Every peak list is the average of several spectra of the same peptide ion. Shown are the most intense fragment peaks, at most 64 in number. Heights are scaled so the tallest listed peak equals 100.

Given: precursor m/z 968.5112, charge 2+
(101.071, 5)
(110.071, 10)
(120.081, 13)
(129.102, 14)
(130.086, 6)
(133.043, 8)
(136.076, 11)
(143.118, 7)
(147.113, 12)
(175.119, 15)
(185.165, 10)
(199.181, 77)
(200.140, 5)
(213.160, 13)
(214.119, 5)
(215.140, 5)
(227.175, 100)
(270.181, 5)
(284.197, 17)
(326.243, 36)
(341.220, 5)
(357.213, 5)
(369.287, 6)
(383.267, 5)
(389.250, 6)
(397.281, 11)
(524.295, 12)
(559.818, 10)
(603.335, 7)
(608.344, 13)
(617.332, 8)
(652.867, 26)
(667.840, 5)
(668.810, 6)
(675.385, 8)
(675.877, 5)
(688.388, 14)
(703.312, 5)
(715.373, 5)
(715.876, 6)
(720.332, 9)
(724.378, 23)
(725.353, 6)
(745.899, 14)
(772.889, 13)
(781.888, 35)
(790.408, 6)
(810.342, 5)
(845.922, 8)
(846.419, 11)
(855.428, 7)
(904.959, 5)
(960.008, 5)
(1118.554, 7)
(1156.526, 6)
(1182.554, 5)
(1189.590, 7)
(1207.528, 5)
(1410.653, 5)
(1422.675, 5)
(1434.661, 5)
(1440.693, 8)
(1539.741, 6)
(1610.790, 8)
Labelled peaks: 101.071 (imm Q) | 129.102 (y1-H2O) | 130.086 (y1-NH3) | 147.113 (y1) | 185.165 (int. LV-CO) | 199.181 (a2) | 213.160 (int. LV) | 227.175 (b2) | 270.181 (int. VAV) | 284.197 (int. LVA) | 326.243 (b3) | 357.213 (y3-NH3) | 369.287 (a4) | 383.267 (int. LVAV) | 397.281 (b4) | 810.342 (y7-H2O) | 846.419 (y17-H2O 2+) | 855.428 (y17 2+) | 1156.526 (y11) | 1422.675 (y14-H2O) | 1539.741 (y15) | 1610.790 (y16)
Top candidate: ILVAVGNISGIASVDDQVK with a potassium ion in place of a proton (+37.956 Da) (unlocalised) (90%)
Source protein: Potassium binding protein Kbp (kbp, P0ADE6)
Residues: 70-88

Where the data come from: Organism(s): Escherichia coli. Fragmentation mode: HCD.